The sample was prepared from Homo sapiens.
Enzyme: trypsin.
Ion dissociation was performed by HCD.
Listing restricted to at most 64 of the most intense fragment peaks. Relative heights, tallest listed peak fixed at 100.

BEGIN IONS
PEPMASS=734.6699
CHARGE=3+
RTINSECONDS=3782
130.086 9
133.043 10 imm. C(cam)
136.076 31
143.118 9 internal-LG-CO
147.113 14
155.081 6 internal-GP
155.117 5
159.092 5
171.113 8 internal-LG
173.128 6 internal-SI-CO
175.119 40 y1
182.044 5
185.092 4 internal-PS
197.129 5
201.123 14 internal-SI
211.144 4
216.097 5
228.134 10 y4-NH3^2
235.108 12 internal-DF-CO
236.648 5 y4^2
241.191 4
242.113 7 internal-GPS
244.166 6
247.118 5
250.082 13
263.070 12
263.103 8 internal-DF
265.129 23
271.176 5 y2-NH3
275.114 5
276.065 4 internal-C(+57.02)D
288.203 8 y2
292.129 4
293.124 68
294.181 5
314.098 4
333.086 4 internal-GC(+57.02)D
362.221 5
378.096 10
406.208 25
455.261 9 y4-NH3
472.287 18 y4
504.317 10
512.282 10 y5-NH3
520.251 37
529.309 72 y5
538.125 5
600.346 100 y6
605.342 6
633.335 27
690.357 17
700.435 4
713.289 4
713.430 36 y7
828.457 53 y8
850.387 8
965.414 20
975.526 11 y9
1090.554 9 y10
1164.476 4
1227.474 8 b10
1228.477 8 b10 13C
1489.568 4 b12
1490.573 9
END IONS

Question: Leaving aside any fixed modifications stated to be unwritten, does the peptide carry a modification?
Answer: Yes. Modification(s): acetylation on the N-terminus and carbamidomethylation on C7.

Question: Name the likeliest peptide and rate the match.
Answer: (+42.01)-EHINLGC(+57.02)DMDFDIAGPSIR
How sure: very high, 99%
Close rivals: nothing close

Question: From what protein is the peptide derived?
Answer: Non-selective voltage-gated ion channel VDAC1 (VDAC1, P21796), residues 121 to 139.

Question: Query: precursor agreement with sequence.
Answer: Calculation gives m/z 734.6700, hence an error of -0.1 ppm.

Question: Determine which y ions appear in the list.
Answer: y1, y2, y4, y5, y6, y7, y8, y9 and y10.

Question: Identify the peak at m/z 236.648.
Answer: The signal at m/z 236.648 is annotated y4^2: the last 4 residues (PSIR), charge 2+.